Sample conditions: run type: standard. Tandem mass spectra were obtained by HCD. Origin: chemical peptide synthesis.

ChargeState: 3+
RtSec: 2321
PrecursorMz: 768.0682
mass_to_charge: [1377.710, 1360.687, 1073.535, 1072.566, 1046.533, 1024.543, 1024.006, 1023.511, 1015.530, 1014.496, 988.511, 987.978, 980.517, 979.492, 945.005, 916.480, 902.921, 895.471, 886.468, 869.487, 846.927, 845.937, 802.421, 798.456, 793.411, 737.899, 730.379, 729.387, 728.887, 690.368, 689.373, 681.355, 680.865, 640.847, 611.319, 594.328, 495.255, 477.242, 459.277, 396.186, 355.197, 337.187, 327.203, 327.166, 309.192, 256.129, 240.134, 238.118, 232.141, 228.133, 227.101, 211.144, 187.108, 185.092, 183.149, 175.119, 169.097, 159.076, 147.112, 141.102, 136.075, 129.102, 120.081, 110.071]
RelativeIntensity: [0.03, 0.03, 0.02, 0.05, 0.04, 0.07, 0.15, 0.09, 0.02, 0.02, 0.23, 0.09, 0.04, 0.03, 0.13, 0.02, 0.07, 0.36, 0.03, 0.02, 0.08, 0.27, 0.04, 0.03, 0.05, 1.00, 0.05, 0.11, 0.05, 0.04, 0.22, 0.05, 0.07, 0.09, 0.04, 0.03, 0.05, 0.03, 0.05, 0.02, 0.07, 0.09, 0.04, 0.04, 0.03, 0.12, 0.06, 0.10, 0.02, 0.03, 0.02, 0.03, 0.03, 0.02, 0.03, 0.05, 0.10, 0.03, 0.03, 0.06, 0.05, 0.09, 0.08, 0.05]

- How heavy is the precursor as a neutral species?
  2301.183 Da = 3 × (m/z − 1.00728).

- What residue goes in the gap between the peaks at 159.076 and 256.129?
  The spacing comes out at 97.053. That corresponds to proline (P), residue mass 97.053.

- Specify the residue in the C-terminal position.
  R, that is, arginine.

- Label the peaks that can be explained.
  - y(1) +R, 175.119
- y(2) +G, 232.141
- y(4) +AR, 459.277
- y(7) +PIE, 798.456
- y(8) +A, 869.487
- y(11)^2 +PWQ, 640.847
- y(12)^2 +P, 689.373
- y(13)^2 +P, 737.899
- y(14)^2 +E, 802.421
- y(15)^2 +S, 845.937
- y(16)^2 +V, 895.471
- y(17)^2 +V, 945.005
- y(20)^2 +PAS, 1072.566
- b(2) +GT, 159.076
- b(3) +P, 256.129
- b(4) +A, 327.166
- y(12)-17^2, 680.865
- y(13)-18^2, 728.887
- y(13)-17^2, 729.387
- y(14)-18^2, 793.411
- y(16)-18^2, 886.468
- y(19)-17^2, 1015.530
- b(3)-18, 238.118
- b(5)-18, 396.186
- b(6)-18, 495.255
- b(7)-18, 594.328
- b(8)-18, 681.355
- a(3), 228.133
- internal-PA-28, 141.102
- internal-PA, 169.097
- internal-PI-28, 183.149
- internal-SV, 187.108
- internal-PI, 211.144
- internal-EP, 227.101
- internal-PASV, 355.197

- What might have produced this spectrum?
  1) GTPASVVSEPPPWQAPIEARGR (0.99)

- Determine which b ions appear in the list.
  b2, b3 and b4.

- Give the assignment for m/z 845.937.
  m/z 845.937 is due to y(15)^2, that is, the last 15 residues (SEPPPWQAPIEARGR), charge 2+.